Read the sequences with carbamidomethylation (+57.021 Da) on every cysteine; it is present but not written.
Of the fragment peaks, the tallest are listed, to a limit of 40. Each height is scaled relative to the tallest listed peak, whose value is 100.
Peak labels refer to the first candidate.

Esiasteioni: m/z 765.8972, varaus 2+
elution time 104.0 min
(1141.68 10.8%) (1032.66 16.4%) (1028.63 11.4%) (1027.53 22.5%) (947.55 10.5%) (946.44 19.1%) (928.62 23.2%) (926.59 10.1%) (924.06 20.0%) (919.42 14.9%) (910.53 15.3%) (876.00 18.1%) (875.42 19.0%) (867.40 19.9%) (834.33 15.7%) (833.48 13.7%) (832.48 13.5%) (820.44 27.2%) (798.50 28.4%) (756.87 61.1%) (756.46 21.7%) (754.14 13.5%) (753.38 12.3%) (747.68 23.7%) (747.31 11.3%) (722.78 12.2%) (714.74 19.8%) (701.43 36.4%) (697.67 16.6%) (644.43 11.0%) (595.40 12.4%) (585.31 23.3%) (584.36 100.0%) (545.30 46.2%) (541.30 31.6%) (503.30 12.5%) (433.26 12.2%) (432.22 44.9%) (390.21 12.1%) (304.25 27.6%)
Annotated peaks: y3 +SQR 390.21, y4 +I 503.30, y7 +MDA 820.44, y8 +V 919.42, y9 +L 1032.66, b10 1141.68, b5-17 595.40, a5 584.36, prec-18^2+ 756.87
Best match: QELQLVMDAISQR
Assignment confidence: 0.99
Modifications: none
Chemical formula: C64H111N19O22S
Monoisotopic mass: 1529.7872 Da
Matched intensity: 30%
Bond coverage: 5 of 12
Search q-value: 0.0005
Residues whose order the peaks leave open: Q1-Q4, M7-A9, S11-R13

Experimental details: Taxon: Prymnesium parvum. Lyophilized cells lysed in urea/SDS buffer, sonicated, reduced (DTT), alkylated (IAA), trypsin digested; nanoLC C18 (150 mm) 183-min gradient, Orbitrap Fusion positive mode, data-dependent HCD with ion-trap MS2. Sample details: strain: 12B1; material: lyophilized cell pellet; extract: tryptic peptides (urea/SDS lysate). The proteins were cleaved with trypsin. Instrument used: Orbitrap Fusion. Fragmentation used: CID. Fragment m/z values are accurate only to about 0.5.